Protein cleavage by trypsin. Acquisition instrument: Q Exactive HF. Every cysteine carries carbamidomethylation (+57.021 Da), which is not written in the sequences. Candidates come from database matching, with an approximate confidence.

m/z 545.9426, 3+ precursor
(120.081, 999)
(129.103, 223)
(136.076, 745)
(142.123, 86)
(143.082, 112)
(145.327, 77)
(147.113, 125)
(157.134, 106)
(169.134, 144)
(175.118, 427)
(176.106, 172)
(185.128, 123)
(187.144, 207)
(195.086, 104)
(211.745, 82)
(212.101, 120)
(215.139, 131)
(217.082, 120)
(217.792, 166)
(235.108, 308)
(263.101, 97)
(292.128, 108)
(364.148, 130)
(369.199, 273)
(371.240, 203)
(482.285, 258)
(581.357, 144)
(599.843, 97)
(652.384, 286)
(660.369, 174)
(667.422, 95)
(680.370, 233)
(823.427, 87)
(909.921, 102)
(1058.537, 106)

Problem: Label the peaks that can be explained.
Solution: 175.118 = y(1) | 369.199 = y(3) | 482.285 = y(4) | 581.357 = y(5) | 652.384 = y(6) | 1058.537 = y(9) | 215.139 = b(2) | 187.144 = a(2) | 195.086 = internal-GH | 217.082 = internal-TD | 235.108 = internal-DF-CO | 263.101 = internal-DF | 292.128 = internal-YQ | 364.148 = internal-TDF | 120.081 = immonium F | 136.076 = immonium Y

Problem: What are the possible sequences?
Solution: ITDFTDYQAVIGHR
How sure: 99%
Alternative assignments: none found